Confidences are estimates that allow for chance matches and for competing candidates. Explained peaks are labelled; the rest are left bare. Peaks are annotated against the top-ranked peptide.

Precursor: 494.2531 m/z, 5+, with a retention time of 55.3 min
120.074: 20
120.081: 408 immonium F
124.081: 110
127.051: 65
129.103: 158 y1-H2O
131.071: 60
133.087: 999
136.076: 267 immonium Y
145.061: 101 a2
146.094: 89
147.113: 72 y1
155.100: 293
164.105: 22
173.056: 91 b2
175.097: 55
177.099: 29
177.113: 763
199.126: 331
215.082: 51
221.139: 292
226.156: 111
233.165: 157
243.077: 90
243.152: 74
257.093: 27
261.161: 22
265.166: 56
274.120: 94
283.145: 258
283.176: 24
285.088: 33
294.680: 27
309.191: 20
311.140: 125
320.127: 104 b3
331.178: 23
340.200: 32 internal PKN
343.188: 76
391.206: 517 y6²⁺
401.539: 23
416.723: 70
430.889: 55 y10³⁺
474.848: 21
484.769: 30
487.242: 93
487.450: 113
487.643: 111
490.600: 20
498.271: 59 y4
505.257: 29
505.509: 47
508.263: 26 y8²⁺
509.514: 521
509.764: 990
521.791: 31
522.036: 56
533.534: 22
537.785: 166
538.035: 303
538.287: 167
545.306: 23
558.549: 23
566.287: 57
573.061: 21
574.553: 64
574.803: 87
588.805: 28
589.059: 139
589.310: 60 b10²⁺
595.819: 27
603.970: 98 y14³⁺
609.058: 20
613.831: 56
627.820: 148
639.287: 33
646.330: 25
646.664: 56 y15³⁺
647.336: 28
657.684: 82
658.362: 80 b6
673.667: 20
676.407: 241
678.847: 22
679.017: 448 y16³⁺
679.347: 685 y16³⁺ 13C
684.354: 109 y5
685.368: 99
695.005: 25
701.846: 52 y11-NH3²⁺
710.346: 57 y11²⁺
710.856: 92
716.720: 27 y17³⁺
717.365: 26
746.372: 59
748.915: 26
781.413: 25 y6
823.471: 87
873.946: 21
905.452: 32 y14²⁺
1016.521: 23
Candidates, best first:
1. DGFIPKNYIEM(ox)KPHPWFFGK (prob. 99%)
Modified residues: oxidation on M11
Formula: C120H167N27O28S
Mass error: +3.9 ppm
Bonds covered: 12 of 19
Order not shown by the fragments: D1-G2, N7-I9, M11-K12, P13-H14, F17-G19

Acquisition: The sample originates from Homo sapiens. Proteins were subjected to digestion with trypsin. Peptide fragmentation: HCD.